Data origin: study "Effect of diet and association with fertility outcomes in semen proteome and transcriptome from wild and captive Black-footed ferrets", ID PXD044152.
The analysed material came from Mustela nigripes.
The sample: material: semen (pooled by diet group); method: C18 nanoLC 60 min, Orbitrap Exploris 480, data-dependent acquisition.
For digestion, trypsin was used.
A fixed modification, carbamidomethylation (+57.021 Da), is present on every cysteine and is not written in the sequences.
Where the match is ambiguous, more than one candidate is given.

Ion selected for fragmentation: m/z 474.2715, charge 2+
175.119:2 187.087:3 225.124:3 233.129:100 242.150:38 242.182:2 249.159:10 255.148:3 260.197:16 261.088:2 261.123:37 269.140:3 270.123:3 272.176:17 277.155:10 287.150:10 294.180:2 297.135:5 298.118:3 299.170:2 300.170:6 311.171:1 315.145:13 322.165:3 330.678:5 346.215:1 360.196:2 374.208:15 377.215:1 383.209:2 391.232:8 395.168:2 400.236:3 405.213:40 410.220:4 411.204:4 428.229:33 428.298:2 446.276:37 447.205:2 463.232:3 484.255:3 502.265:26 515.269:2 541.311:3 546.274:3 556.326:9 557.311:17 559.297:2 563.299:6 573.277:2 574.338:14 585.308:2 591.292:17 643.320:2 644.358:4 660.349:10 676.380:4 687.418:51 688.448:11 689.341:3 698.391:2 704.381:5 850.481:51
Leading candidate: PYLQWIK
Assignment confidence: firm
Theoretical neutral mass: 946.5276 Da; Precursor mass error: +0.9 ppm; Matched intensity: 82%; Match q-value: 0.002
Fragment annotation: a2 (233.129) | int LQ (242.150) | int YL-CO (249.159) | y2 (260.197) | b2 (261.123) | int WI-CO (272.176) | int YL (277.155) | int QW-CO (287.150) | int WI (300.170) | int QW (315.145) | a3 (346.215) | b3 (374.208) | int YLQ (405.213) | int LQW (428.229) | y3 (446.276) | b4-H2O (484.255) | b4 (502.265) | int LQWI (541.311) | y4-H2O (556.326) | y4-NH3 (557.311) | y4 (574.338) | int YLQW (591.292) | y5 (687.418) | y6 (850.481)